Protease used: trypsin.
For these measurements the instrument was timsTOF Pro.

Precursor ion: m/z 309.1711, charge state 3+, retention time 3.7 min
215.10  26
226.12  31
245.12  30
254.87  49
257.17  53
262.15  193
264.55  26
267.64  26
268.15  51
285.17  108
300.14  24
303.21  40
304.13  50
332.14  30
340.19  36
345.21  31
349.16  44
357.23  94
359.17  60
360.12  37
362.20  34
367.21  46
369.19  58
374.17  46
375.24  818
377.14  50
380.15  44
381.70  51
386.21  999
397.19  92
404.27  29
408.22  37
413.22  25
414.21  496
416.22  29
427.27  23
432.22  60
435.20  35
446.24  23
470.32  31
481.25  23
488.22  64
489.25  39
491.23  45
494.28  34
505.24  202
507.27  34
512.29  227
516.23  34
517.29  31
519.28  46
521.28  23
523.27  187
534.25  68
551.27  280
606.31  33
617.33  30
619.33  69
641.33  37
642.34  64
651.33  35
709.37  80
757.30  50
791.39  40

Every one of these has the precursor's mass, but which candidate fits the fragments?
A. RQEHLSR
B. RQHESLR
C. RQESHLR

Option A, RQEHLSR. Series b and y, matched ions: 7 for A, 4 for B and 4 for C.

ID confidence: 0.90
Fragment matches:
mz,ion
386.21,a3+
375.24,y3+
414.21,b3+
551.27,b4+
512.29,y4+
262.15,y2+
523.27,a4+
285.17,b2+
357.23,y3-H2O+
397.19,b3-NH3+
534.25,b4-NH3+
257.17,a2+
641.33,y5+
494.28,y4-H2O+
245.12,y2-NH3+